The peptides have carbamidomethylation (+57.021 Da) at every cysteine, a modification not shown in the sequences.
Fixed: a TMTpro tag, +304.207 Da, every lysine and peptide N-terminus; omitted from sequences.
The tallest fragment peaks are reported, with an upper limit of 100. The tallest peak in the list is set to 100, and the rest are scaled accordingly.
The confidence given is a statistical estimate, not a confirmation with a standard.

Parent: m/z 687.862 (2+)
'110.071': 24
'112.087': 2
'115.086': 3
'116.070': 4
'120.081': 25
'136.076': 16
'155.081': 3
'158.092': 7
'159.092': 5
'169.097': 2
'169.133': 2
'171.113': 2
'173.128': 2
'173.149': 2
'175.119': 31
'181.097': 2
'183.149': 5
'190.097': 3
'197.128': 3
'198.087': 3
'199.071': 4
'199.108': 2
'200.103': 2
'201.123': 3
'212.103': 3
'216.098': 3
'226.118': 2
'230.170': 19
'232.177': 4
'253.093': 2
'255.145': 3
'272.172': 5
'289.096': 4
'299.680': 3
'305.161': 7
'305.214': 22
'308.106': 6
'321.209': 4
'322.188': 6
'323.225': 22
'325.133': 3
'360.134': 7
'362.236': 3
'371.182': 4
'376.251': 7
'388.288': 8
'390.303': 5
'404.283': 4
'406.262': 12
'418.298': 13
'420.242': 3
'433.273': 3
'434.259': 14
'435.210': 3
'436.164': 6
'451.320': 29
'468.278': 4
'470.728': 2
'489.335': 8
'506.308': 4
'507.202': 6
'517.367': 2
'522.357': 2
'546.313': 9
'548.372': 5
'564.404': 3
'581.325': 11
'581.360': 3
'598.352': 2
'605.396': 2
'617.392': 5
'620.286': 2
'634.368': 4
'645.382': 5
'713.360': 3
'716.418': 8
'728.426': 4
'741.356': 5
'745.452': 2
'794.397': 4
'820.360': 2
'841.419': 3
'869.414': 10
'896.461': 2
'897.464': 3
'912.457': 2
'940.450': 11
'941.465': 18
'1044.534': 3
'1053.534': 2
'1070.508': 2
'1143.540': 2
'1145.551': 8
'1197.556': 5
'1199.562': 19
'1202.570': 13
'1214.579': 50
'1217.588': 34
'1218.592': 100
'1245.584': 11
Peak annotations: 112.087 (imm(R-NH3)) | 120.081 (imm(F)) | 158.092 (y1-NH3+) | 175.119 (y1+) | 305.161 (y2-NH3+) | 305.214 (intact tag) | 322.188 (y2+) | 360.134 (internal CQA) | 406.262 (a1+) | 434.259 (b1+) | 436.164 (internal FCQ) | 506.308 (y4+) | 507.202 (internal FCQA) | 581.325 (b2+) | 634.368 (y5+) | 713.360 (a3+) | 741.356 (b3+) | 794.397 (y6+) | 841.419 (a4+) | 869.414 (b4+) | 912.457 (a5+) | 940.450 (b5+) | 941.465 (y7+) | 1053.534 (b6+)
Assignment: EFCQAIFR 99%
Modified residues: only the fixed ones | Molecular formula: C56[13C]7H96N14[15N]2O16S | Calculated mass: 1373.7086 Da | From protein: Reversion-inducing cysteine-rich protein with Kazal motifs (Reck, Q9Z0J1) | Species: Mus musculus | Measured neutral mass: 1373.709 Da | Order taken from the database: none

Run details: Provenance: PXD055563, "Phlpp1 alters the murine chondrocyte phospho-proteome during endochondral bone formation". Species sampled: Mus musculus. Sample details: material: chondrocytes; extract: total protein (unenriched); fraction: 07. The proteins underwent trypsin digestion. For these measurements the instrument was Orbitrap Fusion Lumos.